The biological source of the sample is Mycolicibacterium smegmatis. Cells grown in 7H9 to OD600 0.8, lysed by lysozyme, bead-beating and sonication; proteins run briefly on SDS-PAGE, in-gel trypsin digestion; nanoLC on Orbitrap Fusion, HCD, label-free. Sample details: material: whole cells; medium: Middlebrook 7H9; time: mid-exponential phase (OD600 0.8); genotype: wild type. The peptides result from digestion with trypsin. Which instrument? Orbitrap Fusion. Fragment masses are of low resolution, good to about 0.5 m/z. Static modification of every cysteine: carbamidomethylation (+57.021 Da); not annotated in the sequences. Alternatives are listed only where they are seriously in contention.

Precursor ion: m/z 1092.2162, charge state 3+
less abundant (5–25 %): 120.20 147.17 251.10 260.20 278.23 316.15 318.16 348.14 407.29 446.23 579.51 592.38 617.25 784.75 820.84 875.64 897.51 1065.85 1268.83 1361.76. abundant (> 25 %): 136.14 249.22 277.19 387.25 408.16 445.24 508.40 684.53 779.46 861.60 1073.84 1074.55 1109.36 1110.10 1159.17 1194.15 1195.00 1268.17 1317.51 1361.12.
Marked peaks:
- y1+, 147.17
- y2+, 260.20
- y3+, 407.29
- y4+, 508.40
- y5+, 579.51
- y7+, 779.46
- y16++, 875.64
- y20++, 1073.84
- y21++, 1109.36
- y23++, 1194.15
- y25++, 1317.51
- y26++, 1361.12
- b2+, 277.19
- b3+, 408.16
- a2+, 249.22
- imm(F), 120.20
- imm(Y), 136.14
Sequence: YLMFSVFAVAPGELGEDRADVIDEAATFLK
Match confidence: fairly confident
Molecular formula: C150H228N34O46S
Precursor mass error: +0.0 ppm
Share of listed intensity explained: 50%
Bond coverage: 14 of 29
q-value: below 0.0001
From protein: Coproheme decarboxylase (chdC, A0QW25)
Location: 15-44
Order not fixed by the main ion series: Y1-L2, V6-F7, A8-V9, P11-L14, G15-D23, E24-A25